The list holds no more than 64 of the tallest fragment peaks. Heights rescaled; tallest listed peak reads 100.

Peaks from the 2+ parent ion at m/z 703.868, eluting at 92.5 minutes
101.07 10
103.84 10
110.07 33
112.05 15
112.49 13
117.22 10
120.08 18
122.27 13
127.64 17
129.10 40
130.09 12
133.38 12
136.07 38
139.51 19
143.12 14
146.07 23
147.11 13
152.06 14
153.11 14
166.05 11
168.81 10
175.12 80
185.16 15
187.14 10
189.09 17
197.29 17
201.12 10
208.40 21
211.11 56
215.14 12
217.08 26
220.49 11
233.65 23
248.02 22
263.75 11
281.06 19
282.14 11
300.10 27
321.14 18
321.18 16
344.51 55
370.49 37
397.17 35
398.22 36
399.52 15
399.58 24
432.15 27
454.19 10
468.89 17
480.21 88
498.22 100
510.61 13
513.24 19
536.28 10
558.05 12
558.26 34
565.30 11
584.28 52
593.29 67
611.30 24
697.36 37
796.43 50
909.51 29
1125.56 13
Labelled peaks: 110.07 imm(H) | 129.10 y1-18 | 130.09 y1-17 | 147.11 y1 | 187.14 internal TL-28 | 189.09 internal DT-28 | 211.11 b2 | 215.14 internal TL | 217.08 internal DT | 282.14 b3 | 397.17 b4 | 398.22 y3 | 480.21 b5-18 | 498.22 b5 | 513.24 y4 | 584.28 y5 | 593.29 b6-18 | 611.30 b6 | 697.36 y6 | 796.43 y7 | 909.51 y8
Top candidate: LN(-nh3)ADTLVIADHNK - 75%
Precursor neutral mass: 1405.721 Da

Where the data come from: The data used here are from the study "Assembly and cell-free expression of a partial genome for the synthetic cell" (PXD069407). Experimental condition: material: cell-free expression reaction (PURE system); time: 16 h at 37 °C; extract: tryptic digest. Proteolysis: trypsin. The data come from Q Exactive.